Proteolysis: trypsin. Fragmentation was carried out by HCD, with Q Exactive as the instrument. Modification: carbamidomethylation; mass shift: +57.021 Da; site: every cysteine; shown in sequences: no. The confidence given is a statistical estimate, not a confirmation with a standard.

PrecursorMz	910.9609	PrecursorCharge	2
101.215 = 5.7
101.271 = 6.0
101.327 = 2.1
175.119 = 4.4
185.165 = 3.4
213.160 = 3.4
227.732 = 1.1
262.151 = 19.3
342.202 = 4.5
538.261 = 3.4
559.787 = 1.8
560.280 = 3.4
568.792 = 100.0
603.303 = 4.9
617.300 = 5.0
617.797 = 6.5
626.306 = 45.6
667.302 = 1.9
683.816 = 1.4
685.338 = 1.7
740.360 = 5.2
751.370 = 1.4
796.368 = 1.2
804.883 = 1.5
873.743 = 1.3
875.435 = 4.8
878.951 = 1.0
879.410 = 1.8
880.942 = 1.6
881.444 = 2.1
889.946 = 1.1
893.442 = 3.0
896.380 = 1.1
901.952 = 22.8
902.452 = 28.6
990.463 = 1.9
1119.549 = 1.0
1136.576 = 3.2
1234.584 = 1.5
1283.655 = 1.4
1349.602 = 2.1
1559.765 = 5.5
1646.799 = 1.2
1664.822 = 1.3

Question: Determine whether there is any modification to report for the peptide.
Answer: Yes, the peptide has deamidation on N6.

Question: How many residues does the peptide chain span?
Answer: Residues: 15.

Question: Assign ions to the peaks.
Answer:
175.119  y1+
262.151  y2+
538.261  y4+
667.302  y5+
1136.576  y9+
568.792  y9++
626.306  y10++
683.816  y11++
740.360  y12++
804.883  y13++
213.160  b2+
342.202  b3+
685.338  b6+
1283.655  b11+
1559.765  b13+
1646.799  b14+
1119.549  y9-NH3+
559.787  y9-H2O++
560.280  y9-NH3++
1234.584  y10-NH3+
617.300  y10-H2O++
617.797  y10-NH3++
1349.602  y11-NH3+
796.368  y13-NH3++
185.165  a2+
901.952  parent-H2O++
902.452  parent-NH3++

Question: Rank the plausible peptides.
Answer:
1. LVEIDN[Deamidated]GKQREFESR (99%)

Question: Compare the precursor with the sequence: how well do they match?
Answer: The mass error is +0.4 ppm, as the calculated m/z is 910.9605.

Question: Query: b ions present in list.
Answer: b2, b3, b6, b11, b13 and b14.